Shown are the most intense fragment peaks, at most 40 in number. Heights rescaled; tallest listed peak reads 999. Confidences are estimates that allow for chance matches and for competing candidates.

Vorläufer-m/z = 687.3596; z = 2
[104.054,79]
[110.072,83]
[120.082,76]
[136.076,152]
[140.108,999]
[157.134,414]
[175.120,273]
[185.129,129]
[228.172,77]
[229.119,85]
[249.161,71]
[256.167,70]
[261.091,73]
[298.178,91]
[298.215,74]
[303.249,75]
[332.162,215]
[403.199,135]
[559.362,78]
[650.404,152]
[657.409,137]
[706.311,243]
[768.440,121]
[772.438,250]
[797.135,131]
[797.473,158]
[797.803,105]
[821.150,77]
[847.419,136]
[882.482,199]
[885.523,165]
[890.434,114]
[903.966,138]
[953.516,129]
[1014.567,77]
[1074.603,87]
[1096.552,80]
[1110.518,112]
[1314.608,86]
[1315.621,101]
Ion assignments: 175.12: y1 +R | 657.41: y5 | 772.44: y6 +D | 885.52: y7 +I | 1014.57: y8 +E | 229.12: b2 +LD | 104.05: immonium M
Hits: {"LDMEIDGQK(prop)LR": "strong"}
Monoisotopic mass: 1372.7021 Da
Precursor error: +1.9 ppm
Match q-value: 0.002
From protein: SWI/SNF-related matrix-associated actin-dependent regulator of chromatin subfamily B member 1 (SMARCB1, Q12824)
Residues: 191-201
Organism: Homo sapiens
Precursor neutral mass: 1372.705 Da
Order not fixed by the main ion series: L1-D2, G7-L10

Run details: The sample was sourced from Homo sapiens. Digest: trypsin. Data were collected with HCD fragmentation on Q Exactive HF.